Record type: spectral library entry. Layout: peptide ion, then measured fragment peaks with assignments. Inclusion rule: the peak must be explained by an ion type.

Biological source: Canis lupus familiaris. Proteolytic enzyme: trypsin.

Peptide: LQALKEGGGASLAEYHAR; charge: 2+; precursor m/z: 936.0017
ion 242.159: 6 [b2]
ion 313.195: 13 [b3]
ion 383.225: 2 [y3]
ion 398.284: 3 [a4]
ion 426.281: 5 [b4]
ion 546.287: 2 [y4]
ion 554.375: 2 [b5]
ion 665.409: 1 [b6-H2O]
ion 675.335: 1 [y5]
ion 683.418: 6 [b6]
ion 740.444: 2 [b7]
ion 746.368: 2 [y6]
ion 946.486: 1 [y8]
ion 1074.547: 1 [y10]
ion 1131.563: 1 [y11]
ion 1188.589: 4 [y12]
ion 1317.635: 3 [y13]
ion 1445.739: 7 [y14]
ion 1558.820: 4 [y15]
ion 1629.861: 8 [y16]
ion 1757.930: 2 [y17]
ion 1871.003: 100 [p]
Probability correct: 0.99

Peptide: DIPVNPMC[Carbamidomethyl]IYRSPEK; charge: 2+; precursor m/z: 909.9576
ion 147.121: 4 [y1]
ion 169.139: 9 [PV-CO internal]
ion 197.134: 8 [PV internal]
ion 201.128: 20 [a2]
ion 229.125: 14 [b2]
ion 311.179: 53 [PVN internal]
ion 326.181: 17 [b3]
ion 373.215: 4 [y3]
ion 425.244: 5 [b4]
ion 460.243: 4 [y4]
ion 511.297: 2 [a5]
ion 539.288: 7 [b5]
ion 616.361: 4 [y5]
ion 640.831: 5 [y10 2+]
ion 787.390: 9 [y13-NH3 2+]
ion 1052.533: 3 [y8]
ion 1280.607: 3 [y10]
ion 1394.663: 21 [y11]
ion 1493.730: 3 [y12]
ion 1590.798: 100 [y13]
ion 1703.911: 7 [y14]
ion 1818.917: 53 [p]
Probability correct: 0.99